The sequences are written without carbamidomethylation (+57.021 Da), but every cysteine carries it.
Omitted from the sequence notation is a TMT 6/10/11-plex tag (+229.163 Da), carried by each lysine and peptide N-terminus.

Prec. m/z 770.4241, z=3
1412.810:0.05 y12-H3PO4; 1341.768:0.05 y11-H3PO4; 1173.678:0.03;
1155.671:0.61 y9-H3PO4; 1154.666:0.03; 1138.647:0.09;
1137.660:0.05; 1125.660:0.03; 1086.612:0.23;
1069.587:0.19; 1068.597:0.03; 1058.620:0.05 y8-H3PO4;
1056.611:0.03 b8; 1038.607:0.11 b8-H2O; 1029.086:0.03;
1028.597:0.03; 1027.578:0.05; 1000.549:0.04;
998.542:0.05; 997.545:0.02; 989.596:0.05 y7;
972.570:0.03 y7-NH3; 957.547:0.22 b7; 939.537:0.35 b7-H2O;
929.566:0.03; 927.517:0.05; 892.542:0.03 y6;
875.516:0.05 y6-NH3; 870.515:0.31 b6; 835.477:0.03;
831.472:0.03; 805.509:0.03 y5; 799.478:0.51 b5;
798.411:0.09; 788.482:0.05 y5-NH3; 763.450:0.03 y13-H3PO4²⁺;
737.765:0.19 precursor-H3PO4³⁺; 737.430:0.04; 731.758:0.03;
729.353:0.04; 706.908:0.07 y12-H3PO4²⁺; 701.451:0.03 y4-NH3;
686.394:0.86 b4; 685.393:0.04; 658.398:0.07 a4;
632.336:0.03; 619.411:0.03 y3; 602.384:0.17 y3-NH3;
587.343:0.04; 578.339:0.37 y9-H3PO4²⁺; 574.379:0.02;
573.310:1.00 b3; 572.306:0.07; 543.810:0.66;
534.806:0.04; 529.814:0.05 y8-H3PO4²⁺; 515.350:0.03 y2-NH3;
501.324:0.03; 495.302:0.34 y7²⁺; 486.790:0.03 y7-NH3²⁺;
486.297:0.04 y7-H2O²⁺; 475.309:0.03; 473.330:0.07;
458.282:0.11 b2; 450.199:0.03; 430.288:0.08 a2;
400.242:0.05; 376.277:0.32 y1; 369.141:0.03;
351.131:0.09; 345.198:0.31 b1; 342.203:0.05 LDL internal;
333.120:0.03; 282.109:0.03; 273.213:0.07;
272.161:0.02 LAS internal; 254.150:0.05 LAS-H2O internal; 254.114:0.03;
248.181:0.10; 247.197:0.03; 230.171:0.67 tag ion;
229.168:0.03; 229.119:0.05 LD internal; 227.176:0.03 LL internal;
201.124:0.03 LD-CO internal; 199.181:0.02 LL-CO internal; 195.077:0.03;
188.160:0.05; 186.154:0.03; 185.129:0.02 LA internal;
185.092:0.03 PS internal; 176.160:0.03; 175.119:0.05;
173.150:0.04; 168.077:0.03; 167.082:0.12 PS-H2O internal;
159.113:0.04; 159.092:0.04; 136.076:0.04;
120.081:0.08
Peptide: DLDLLASVPS[Phospho]PSSVSRK
Est. probability: 99%
Lower-ranked matches: none found
Mods: phosphorylation on S10 | Elemental formula: C92[13C]8H172N23[15N]2O34P | Monoisotopic mass: 2308.2445 Da | Precursor error: +2.6 ppm | Intensity explained: 70% | Bond coverage: 13 of 16 | Protein: Stromal membrane-associated protein 2 (Smap2, Q7TN29) | Taxon: Mus musculus | Observed mass: 2308.250 Da

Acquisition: The biological material was derived from Mus musculus. Experimental condition: material: cultured cortical neurons; time: 14-15 days in vitro; medium: Basal Medium Eagle with B-27, FBS, glucose, L-glutamine; extract: phosphopeptide enrichment; mixed conditions: control vector (channels 126-128C) and Slk knockdown shRNA (channels 129N-131). Proteins were proteolysed with trypsin. The spectra come from Q Exactive, and fragmentation was by HCD.